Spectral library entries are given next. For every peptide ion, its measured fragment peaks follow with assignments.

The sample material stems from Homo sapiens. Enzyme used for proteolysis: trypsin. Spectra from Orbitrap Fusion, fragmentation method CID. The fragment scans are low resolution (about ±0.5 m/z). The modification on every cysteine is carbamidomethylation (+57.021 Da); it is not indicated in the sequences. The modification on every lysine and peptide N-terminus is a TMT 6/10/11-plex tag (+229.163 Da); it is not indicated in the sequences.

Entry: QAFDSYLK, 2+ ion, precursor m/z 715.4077
m/z=230.3, I=93
m/z=330.3, I=76 "a1"
m/z=358.2, I=173 "b1"
m/z=376.3, I=299 "y1"
m/z=429.3, I=63 "b2"
m/z=489.4, I=75 "y2"
m/z=505.3, I=161
m/z=556.2, I=83
m/z=557.3, I=74
m/z=576.3, I=82 "b3"
m/z=614.0, I=51
m/z=626.1, I=57
m/z=628.3, I=64
m/z=644.4, I=84
m/z=649.5, I=46
m/z=652.5, I=134 "y3"
m/z=658.8, I=48
m/z=661.5, I=64
m/z=662.5, I=133
m/z=663.4, I=115
m/z=670.1, I=68
m/z=671.2, I=59
m/z=674.8, I=56
m/z=675.8, I=81
m/z=677.3, I=53
m/z=679.3, I=69
m/z=680.2, I=129
m/z=683.2, I=488
m/z=684.9, I=149
m/z=686.1, I=48
m/z=688.2, I=80
m/z=689.2, I=308
m/z=691.2, I=539 "b4"
m/z=692.4, I=139 "b4 iso1"
m/z=694.1, I=999
m/z=696.3, I=46
m/z=697.6, I=425
m/z=699.3, I=137
m/z=700.5, I=178
m/z=701.2, I=201
m/z=703.4, I=179
m/z=705.0, I=60
m/z=706.8, I=561 "parent-H2O++"
m/z=739.5, I=497 "y4"
m/z=746.6, I=48
m/z=749.7, I=57
m/z=833.5, I=92
m/z=854.2, I=107 "y5"
m/z=901.5, I=66
m/z=941.2, I=87 "b6"
m/z=993.6, I=51
m/z=994.4, I=67
m/z=995.4, I=50
m/z=1001.4, I=145 "y6"
m/z=1054.1, I=88
m/z=1072.2, I=171
m/z=1073.5, I=195
m/z=1200.4, I=53
m/z=1271.4, I=60
m/z=1272.4, I=212
m/z=1273.4, I=127
m/z=1274.4, I=137
m/z=1275.4, I=163
m/z=1276.6, I=50
Match confidence: 99%

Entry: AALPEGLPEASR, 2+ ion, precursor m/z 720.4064
m/z=230.2, I=74
m/z=273.2, I=55 "a1"
m/z=298.1, I=23
m/z=301.2, I=177 "b1"
m/z=333.3, I=68 "y3"
m/z=344.2, I=67 "a2"
m/z=372.2, I=357 "b2"
m/z=373.2, I=34 "b2 iso1"
m/z=376.2, I=23
m/z=457.3, I=91 "a3"
m/z=485.3, I=478 "b3"
m/z=486.1, I=65 "b3 iso1"
m/z=499.4, I=32
m/z=501.9, I=33
m/z=525.2, I=43
m/z=542.3, I=57 "y5-NH3"
m/z=559.3, I=79 "y5"
m/z=605.1, I=20
m/z=641.6, I=22
m/z=661.3, I=73
m/z=665.9, I=25
m/z=668.0, I=21
m/z=670.4, I=21
m/z=672.4, I=24 "y6"
m/z=683.3, I=28 "a5"
m/z=685.3, I=246
m/z=688.5, I=94
m/z=692.6, I=26
m/z=693.7, I=47
m/z=694.4, I=22
m/z=696.3, I=33
m/z=699.1, I=213
m/z=701.2, I=21
m/z=702.7, I=178
m/z=705.3, I=153
m/z=706.6, I=48
m/z=708.1, I=25
m/z=708.8, I=24
m/z=709.6, I=56
m/z=711.5, I=324
m/z=729.3, I=164 "y7"
m/z=730.3, I=31 "y7 iso1"
m/z=759.3, I=30
m/z=768.4, I=93 "b6"
m/z=783.3, I=25
m/z=853.5, I=54 "a7"
m/z=881.4, I=260 "b7"
m/z=882.5, I=44 "b7 iso1"
m/z=920.2, I=21
m/z=937.3, I=38
m/z=955.6, I=999 "y9"
m/z=1068.5, I=161 "y10"
m/z=1107.3, I=80
m/z=1108.8, I=32
m/z=1139.4, I=143 "y11"
m/z=1140.5, I=38 "y11 iso1"
m/z=1178.3, I=23
m/z=1210.4, I=61
m/z=1265.4, I=33
m/z=1281.4, I=56
m/z=1282.4, I=142
m/z=1283.4, I=75
m/z=1284.4, I=64
m/z=1285.5, I=77
Match confidence: 99%

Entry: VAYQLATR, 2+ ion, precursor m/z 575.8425
m/z=175.1, I=70 "y1"
m/z=230.2, I=534
m/z=301.3, I=137 "a1"
m/z=329.3, I=212 "b1"
m/z=333.3, I=103
m/z=346.3, I=72
m/z=361.2, I=241
m/z=376.3, I=358 "y6++"
m/z=377.5, I=66
m/z=400.3, I=161 "b2"
m/z=403.0, I=66
m/z=418.3, I=161
m/z=473.3, I=64
m/z=482.5, I=86
m/z=489.0, I=81
m/z=505.3, I=103
m/z=510.3, I=86
m/z=513.9, I=64
m/z=531.9, I=168
m/z=540.7, I=364
m/z=543.9, I=409
m/z=545.0, I=147
m/z=546.1, I=160
m/z=549.3, I=162
m/z=553.1, I=100
m/z=554.7, I=999
m/z=558.0, I=355
m/z=559.2, I=101
m/z=560.1, I=126
m/z=561.5, I=205
m/z=563.5, I=211 "b3"
m/z=564.2, I=102
m/z=565.0, I=268
m/z=567.1, I=734 "parent-H2O++"
m/z=568.5, I=68
m/z=569.8, I=102
m/z=618.4, I=77
m/z=633.6, I=64
m/z=635.3, I=67
m/z=636.5, I=83
m/z=647.6, I=74
m/z=664.3, I=61
m/z=691.4, I=374 "b4"
m/z=733.3, I=222 "y6-H2O"
m/z=751.4, I=180 "y6"
m/z=775.3, I=204
m/z=776.4, I=119
m/z=784.3, I=196
m/z=785.2, I=170
m/z=786.3, I=241
m/z=790.3, I=553
m/z=791.5, I=101
m/z=793.2, I=104
m/z=804.4, I=259 "b5"
m/z=822.5, I=670 "y7"
m/z=875.3, I=266 "b6"
m/z=921.5, I=363
m/z=976.2, I=180
m/z=978.2, I=65
m/z=992.2, I=404
m/z=993.2, I=603
m/z=994.2, I=408
m/z=995.2, I=393
m/z=996.5, I=693
Match confidence: 99%

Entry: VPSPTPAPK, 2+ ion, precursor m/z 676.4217
m/z=230.3, I=233
m/z=301.3, I=167 "a1"
m/z=329.3, I=391 "b1"
m/z=376.3, I=146 "y1"
m/z=473.3, I=354 "y2"
m/z=474.3, I=48 "y2 iso1"
m/z=512.4, I=108 "y8++"
m/z=513.3, I=97 "b3"
m/z=523.4, I=106
m/z=533.8, I=134
m/z=551.7, I=82
m/z=564.2, I=67
m/z=568.3, I=52
m/z=570.8, I=91
m/z=572.1, I=140
m/z=594.6, I=85
m/z=604.4, I=68
m/z=618.5, I=50
m/z=627.4, I=45
m/z=632.0, I=66
m/z=635.4, I=157
m/z=638.6, I=74
m/z=641.2, I=376
m/z=643.1, I=90
m/z=644.5, I=291
m/z=649.6, I=95
m/z=650.4, I=110
m/z=652.4, I=92
m/z=653.6, I=52
m/z=654.9, I=338
m/z=656.2, I=86
m/z=658.3, I=166
m/z=659.3, I=68
m/z=660.8, I=52
m/z=662.0, I=222
m/z=664.7, I=146
m/z=667.7, I=377 "parent-H2O++"
m/z=705.7, I=51
m/z=711.4, I=57 "b5"
m/z=717.4, I=91
m/z=719.7, I=114
m/z=720.4, I=58
m/z=737.8, I=123
m/z=767.3, I=81
m/z=769.6, I=112
m/z=785.1, I=82
m/z=791.3, I=47
m/z=792.2, I=60
m/z=803.4, I=59
m/z=839.5, I=150 "y6"
m/z=848.8, I=111
m/z=855.7, I=45
m/z=862.1, I=75
m/z=879.3, I=149
m/z=880.5, I=46
m/z=927.3, I=162
m/z=1005.5, I=46
m/z=1022.9, I=47
m/z=1023.6, I=999 "y8"
m/z=1040.2, I=49
m/z=1122.3, I=52
m/z=1194.3, I=106
m/z=1196.3, I=58
m/z=1197.3, I=59
Match confidence: 98%

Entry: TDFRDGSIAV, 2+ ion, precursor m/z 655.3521
m/z=230.3, I=54
m/z=287.3, I=29
m/z=331.3, I=44 "b1"
m/z=366.2, I=40
m/z=374.4, I=34
m/z=375.4, I=38
m/z=384.3, I=31
m/z=396.9, I=31
m/z=402.4, I=29
m/z=419.3, I=43
m/z=428.4, I=31
m/z=432.9, I=355 "y8++ or b5++"
m/z=445.7, I=84
m/z=446.4, I=805 "y5 or b2"
m/z=447.3, I=79
m/z=478.2, I=80
m/z=479.1, I=44
m/z=482.6, I=60
m/z=487.4, I=62
m/z=491.0, I=41
m/z=496.2, I=60
m/z=504.9, I=141 "b7++"
m/z=523.3, I=39
m/z=547.5, I=173
m/z=552.4, I=31
m/z=561.5, I=216 "y6"
m/z=575.0, I=45
m/z=576.3, I=33
m/z=583.0, I=125
m/z=593.4, I=46 "b3"
m/z=597.0, I=410 "b9++"
m/z=604.8, I=29
m/z=606.0, I=869
m/z=620.5, I=854
m/z=623.5, I=107
m/z=625.4, I=28
m/z=628.9, I=43
m/z=632.3, I=34
m/z=633.6, I=149
m/z=637.6, I=82
m/z=640.7, I=62
m/z=643.8, I=50
m/z=646.5, I=285 "parent-H2O++"
m/z=688.4, I=33
m/z=689.4, I=33
m/z=747.5, I=35
m/z=765.5, I=88
m/z=818.3, I=43
m/z=819.3, I=39
m/z=847.2, I=35
m/z=864.7, I=999 "y8"
m/z=904.4, I=48
m/z=956.4, I=40
m/z=973.4, I=91
m/z=979.2, I=38
m/z=991.6, I=124 "b7-NH3"
m/z=1068.2, I=36
m/z=1069.4, I=74
m/z=1080.4, I=54
m/z=1151.2, I=105
m/z=1152.3, I=125
m/z=1153.3, I=61
m/z=1154.3, I=91
m/z=1155.3, I=59
Match confidence: 95%